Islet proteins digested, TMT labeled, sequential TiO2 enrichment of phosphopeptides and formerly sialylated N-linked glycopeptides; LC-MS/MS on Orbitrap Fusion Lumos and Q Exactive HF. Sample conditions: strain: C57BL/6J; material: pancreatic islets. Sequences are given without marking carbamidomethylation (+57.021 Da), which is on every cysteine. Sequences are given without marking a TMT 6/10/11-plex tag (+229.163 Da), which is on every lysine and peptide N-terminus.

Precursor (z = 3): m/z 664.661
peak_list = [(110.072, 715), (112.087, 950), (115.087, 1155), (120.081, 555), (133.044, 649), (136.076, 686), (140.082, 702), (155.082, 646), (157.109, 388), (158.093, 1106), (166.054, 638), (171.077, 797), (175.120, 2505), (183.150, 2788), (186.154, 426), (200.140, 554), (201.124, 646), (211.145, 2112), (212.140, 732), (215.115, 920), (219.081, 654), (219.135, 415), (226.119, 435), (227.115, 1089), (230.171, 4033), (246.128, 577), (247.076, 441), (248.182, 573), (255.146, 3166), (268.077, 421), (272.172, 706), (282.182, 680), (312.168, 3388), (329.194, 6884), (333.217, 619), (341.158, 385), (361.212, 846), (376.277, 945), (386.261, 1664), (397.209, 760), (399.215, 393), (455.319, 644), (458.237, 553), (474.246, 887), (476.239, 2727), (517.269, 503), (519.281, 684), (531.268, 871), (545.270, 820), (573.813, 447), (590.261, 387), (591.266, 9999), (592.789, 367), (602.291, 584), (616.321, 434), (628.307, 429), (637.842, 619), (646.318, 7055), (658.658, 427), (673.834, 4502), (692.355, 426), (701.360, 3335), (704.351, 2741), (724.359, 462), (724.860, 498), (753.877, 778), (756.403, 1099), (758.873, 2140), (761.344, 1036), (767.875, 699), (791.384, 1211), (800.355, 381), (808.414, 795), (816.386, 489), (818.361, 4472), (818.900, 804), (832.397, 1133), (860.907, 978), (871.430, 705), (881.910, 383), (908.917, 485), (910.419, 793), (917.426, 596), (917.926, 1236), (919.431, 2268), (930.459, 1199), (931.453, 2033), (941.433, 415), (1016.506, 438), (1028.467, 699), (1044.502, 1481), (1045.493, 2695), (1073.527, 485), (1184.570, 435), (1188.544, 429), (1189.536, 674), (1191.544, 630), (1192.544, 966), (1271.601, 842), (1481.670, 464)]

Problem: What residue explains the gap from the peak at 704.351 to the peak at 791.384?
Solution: They sit 87.033 apart, and that matches serine (S) (residue mass 87.032).

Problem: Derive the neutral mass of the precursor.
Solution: Take the m/z, subtract 1.00728, multiply what remains by 3, and you get 1990.961 Da.

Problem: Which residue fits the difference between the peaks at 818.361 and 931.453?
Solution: The gap is 113.092, which matches leucine or isoleucine (L/I), residue mass 113.084.

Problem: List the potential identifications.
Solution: MDN[Deamidated]ISRNIGN[Deamidated]TSEGPR
Confidence: confident, 99%

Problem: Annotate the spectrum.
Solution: {"175.120": "y1", "272.172": "y2", "329.194": "y3", "458.237": "y4", "545.270": "y5", "646.318": "y6", "761.344": "y7", "818.361": "y8", "931.453": "y9", "1045.493": "y10", "701.360": "y13 2+", "758.873": "y14 2+", "816.386": "y15 2+", "361.212": "b1", "476.239": "b2", "591.266": "b3", "704.351": "b4", "791.384": "b5", "474.246": "b6 2+", "531.268": "b7 2+", "616.321": "b9 2+", "673.834": "b10 2+", "724.359": "b11 2+", "767.875": "b12 2+", "832.397": "b13 2+", "860.907": "b14 2+", "157.109": "y1-H2O", "158.093": "y1-NH3", "255.146": "y2-NH3", "312.168": "y3-NH3", "628.307": "y6-H2O", "800.355": "y8-H2O", "1028.467": "y10-NH3", "1184.570": "y11-NH3", "592.789": "y11-NH3 2+", "1271.601": "y12-NH3", "692.355": "y13-H2O 2+", "930.459": "b6-NH3", "1044.502": "b7-NH3", "333.217": "a1", "658.658": "p-H2O 3+", "155.082": "int GP", "201.124": "int IS", "112.087": "immonium R-NH3", "230.171": "tag ion", "724.860": "b11 2+ iso1"}

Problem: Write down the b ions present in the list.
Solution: b1, b2, b3, b4, b5, b6, b7, b9, b10, b11, b12, b13 and b14.

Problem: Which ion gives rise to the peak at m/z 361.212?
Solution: m/z 361.212 is identified as b1, representing the first residue (M), charge 1+.

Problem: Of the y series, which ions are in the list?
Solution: y1, y2, y3, y4, y5, y6, y7, y8, y9, y10, y13, y14 and y15.